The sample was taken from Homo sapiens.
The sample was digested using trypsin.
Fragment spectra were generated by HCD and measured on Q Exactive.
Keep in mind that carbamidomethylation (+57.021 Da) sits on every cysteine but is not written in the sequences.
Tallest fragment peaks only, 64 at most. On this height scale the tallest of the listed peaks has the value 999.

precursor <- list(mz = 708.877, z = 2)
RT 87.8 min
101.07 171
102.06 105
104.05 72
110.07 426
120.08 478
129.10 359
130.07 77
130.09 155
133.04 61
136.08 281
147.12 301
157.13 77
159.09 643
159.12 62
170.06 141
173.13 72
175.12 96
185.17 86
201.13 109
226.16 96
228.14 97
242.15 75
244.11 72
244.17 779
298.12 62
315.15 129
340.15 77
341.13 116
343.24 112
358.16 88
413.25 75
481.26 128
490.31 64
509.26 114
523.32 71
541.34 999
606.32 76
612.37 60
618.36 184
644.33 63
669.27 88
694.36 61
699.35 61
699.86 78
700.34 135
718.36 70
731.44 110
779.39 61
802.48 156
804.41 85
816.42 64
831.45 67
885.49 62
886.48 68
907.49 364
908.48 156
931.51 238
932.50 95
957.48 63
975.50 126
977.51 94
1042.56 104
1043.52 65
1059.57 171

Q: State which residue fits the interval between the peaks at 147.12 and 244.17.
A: For a gap of 97.05, the match is proline (P), with residue mass 97.05.

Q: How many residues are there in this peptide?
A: Number of residues: 12.

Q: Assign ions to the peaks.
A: 147.12: y1, 244.17: y2, 343.24: y3, 490.31: y4, 618.36: y5, 731.44: y6, 802.48: y7, 931.51: y8, 1059.57: y9, 129.10: y1-H2O, 130.09: y1-NH3, 1042.56: y9-NH3, 341.13: b3-NH3, 669.27: b6-NH3, 699.86: prec-H2O^2+, 700.34: prec-NH3^2+, 101.07: immonium Q, 102.06: immonium E, 120.08: immonium F, 159.09: immonium W

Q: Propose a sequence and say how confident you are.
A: GNWQEALQFVPK
Chance of being right: 0.99

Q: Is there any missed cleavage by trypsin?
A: No site was missed.